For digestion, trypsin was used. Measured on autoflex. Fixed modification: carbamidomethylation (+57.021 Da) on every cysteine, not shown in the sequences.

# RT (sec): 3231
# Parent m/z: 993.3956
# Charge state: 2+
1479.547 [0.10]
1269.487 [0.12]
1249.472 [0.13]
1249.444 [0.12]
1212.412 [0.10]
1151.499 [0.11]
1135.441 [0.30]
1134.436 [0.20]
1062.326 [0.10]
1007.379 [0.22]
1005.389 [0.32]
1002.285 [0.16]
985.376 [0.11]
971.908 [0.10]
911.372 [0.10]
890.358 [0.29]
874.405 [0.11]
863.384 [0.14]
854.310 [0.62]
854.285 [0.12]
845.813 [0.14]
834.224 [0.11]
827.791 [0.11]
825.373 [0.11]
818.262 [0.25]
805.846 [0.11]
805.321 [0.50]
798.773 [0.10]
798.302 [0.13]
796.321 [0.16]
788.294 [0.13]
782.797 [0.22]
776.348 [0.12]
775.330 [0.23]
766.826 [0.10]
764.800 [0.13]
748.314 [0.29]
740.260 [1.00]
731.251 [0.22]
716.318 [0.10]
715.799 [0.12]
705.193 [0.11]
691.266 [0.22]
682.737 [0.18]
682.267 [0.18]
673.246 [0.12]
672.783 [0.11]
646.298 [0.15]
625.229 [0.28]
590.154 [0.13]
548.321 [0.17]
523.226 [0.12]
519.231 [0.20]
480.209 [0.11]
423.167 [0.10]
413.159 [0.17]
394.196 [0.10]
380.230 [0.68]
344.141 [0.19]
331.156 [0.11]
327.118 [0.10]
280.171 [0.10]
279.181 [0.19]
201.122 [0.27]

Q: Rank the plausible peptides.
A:
#1 KPAT[Phospho]PAEDDEDDDIDLF | very strong

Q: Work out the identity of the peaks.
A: y3 394.196 | b6 646.298 | b7 775.330 | b8 890.358 | b9 1005.389 | b10 1134.436 | b11 1249.472 | b11^2 625.229 | b12^2 682.737 | b13^2 740.260 | b15^2 854.310 | b3-H2O 279.181 | b3-NH3 280.171 | b4-H3PO4 380.230 | b6-H3PO4 548.321 | b11-H3PO4 1151.499 | b13-H3PO4^2 691.266 | b13-H2O^2 731.251 | b14-NH3^2 788.294 | b15-H3PO4^2 805.321 | b15-NH3^2 845.813 | internal-DDI 344.141

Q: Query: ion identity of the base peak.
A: The ion observed at m/z 740.260 is b13^2. It represents the first 13 residues (KPATPAEDDEDDD), charge 2+.